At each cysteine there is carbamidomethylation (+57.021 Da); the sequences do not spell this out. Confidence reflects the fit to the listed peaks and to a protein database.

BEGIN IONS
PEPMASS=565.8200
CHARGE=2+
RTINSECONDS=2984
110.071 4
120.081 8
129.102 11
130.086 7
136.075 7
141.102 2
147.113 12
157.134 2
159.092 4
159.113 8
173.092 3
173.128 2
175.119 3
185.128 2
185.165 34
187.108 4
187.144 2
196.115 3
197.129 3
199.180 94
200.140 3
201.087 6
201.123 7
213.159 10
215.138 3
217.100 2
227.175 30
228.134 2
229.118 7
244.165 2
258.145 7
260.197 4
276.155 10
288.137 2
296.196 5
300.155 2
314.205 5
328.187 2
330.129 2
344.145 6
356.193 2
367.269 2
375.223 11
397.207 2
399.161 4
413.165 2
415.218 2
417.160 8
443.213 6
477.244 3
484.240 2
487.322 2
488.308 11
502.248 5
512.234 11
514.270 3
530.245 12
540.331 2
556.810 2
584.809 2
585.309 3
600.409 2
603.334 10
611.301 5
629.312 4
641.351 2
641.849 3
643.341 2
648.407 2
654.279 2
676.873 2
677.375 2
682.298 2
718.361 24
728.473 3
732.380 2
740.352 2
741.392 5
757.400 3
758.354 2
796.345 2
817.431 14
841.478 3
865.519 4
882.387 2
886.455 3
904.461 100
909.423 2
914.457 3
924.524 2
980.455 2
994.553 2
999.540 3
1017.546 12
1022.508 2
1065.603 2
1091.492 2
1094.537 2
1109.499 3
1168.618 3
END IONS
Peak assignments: y1 +K (147.113), y2 +E (276.155), y3 +V (375.223), y4 +L (488.308), y5 +D (603.334), y6 +D (718.361), y7 +V (817.431), y8 +S (904.461), y9 +L (1017.546), b2 +LL (227.175), b3 +S (314.205), y1-H2O (129.102), y1-NH3 (130.086), y2-H2O (258.145), y8-H2O (886.455), y9-H2O (999.540), b3-H2O (296.196), a2 (199.180), precursor-H2O++ (556.810), int. SV-CO (159.113), int. LS-CO (173.128), int. LV-CO (185.165), int. SV (187.108), int. LS (201.123), int. LV (213.159), int. DL (229.118), int. DLV (328.187), int. VDD (330.129), int. DDL (344.145), int. LSVD (415.218), int. SVDD (417.160), int. VDDL (443.213)
Best hit: LLSVDDLVEK
Confidence: high, 99%
Not ruled out: none
Modifications: none
Monoisotopic mass: 1129.6231 Da
Precursor mass error: +2.1 ppm
Matched intensity: 69%
Backbone bonds with an ion: 9 of 9
Precursor neutral mass: 1129.625 Da
Stretches of unproven order: none

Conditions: The sample was prepared from Homo sapiens. For these spectra the fragmentation method was HCD.